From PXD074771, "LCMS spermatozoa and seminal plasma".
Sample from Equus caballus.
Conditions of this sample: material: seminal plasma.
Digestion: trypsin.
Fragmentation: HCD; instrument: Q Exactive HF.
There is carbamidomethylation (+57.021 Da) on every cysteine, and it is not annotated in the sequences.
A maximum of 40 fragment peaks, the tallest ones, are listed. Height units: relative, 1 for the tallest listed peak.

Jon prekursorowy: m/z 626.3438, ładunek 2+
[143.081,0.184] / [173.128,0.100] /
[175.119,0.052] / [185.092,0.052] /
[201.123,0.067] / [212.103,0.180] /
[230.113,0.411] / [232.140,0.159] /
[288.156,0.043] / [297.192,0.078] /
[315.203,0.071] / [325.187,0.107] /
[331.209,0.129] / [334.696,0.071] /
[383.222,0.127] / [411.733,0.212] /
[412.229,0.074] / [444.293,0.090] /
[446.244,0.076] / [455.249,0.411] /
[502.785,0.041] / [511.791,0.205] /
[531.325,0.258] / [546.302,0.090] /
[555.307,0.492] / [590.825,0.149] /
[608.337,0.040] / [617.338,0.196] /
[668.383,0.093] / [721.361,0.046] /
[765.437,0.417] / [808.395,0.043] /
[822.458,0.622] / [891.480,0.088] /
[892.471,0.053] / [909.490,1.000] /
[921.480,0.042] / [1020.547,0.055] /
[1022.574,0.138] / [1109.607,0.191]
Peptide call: AASLSGPHSIVGR
Confidence: 0.99
Monoisotopic mass: 1250.6731 Da
Share of listed intensity explained: 95%
Backbone bonds with an ion: 12 of 12
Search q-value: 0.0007
Species: Equus caballus
Measured neutral mass: 1250.673 Da
Fragment assignments: y1 = 175.119, y2 = 232.140, y3 = 331.209, y4 = 444.293, y5 = 531.325, y6 = 668.383, y6 2+ = 334.696, y7 = 765.437, y7 2+ = 383.222, y8 = 822.458, y8 2+ = 411.733, y9 = 909.490, y9 2+ = 455.249, y10 = 1022.574, y10 2+ = 511.791, y11 = 1109.607, y11 2+ = 555.307, y12 2+ = 590.825, b2 = 143.081, b3 = 230.113, b8 = 721.361, b9 = 808.395, b10 = 921.480, b11 = 1020.547, y9-H2O = 891.480, y9-NH3 = 892.471, y9-H2O 2+ = 446.244, y10-H2O 2+ = 502.785, y11-H2O 2+ = 546.302, b3-H2O = 212.103, b4-H2O = 325.187, parent-H2O 2+ = 617.338, int(SL-CO) = 173.128, int(SL) = 201.123, int(SLS) = 288.156